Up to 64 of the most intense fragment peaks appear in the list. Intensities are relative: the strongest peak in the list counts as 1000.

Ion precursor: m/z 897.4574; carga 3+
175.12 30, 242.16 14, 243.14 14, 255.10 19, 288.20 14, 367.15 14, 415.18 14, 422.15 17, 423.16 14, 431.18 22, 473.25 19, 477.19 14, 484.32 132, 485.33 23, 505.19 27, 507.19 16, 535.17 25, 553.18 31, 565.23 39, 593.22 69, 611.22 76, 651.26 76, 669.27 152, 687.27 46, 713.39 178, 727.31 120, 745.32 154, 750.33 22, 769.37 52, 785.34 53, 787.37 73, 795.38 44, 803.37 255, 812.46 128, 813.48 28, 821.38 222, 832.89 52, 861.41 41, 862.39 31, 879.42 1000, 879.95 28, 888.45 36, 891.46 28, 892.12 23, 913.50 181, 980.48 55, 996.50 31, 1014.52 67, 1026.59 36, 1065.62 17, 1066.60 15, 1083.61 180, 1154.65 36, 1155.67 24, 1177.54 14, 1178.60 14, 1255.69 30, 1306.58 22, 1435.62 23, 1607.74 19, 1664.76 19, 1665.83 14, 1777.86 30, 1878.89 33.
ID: LEGDSATIQVYEETAGLTVNDPVLR, probability 99%
Mods: none
Molecular formula: C116H188N30O43
Theoretical neutral mass: 2689.3447 Da
Error: +2.1 ppm
Explained intensity: 33%
Cleavages seen: 15 of 24
Organism: Arabidopsis thaliana
Measured neutral mass: 2689.350 Da
Explained peaks:
175.12 → y1
243.14 → b2
288.20 → y2
415.18 → b4
484.32 → y4
713.39 → y6
769.37 → b8-H2O
787.37 → b8
812.46 → y7
879.95 → y16-NH3²⁺
888.45 → y16²⁺
891.46 → parent-H2O³⁺
913.50 → y8
996.50 → b10-H2O
1014.52 → b10
1026.59 → y9
1065.62 → y10-H2O
1066.60 → y10-NH3
1083.61 → y10
1154.65 → y11
1255.69 → y12
1607.74 → b15
1664.76 → b16
1777.86 → b17
1878.89 → b18

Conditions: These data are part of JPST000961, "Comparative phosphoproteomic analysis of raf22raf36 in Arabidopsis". Sample organism: Arabidopsis thaliana. Cleavage enzyme: trypsin. Analysis was carried out on TripleTOF 5600.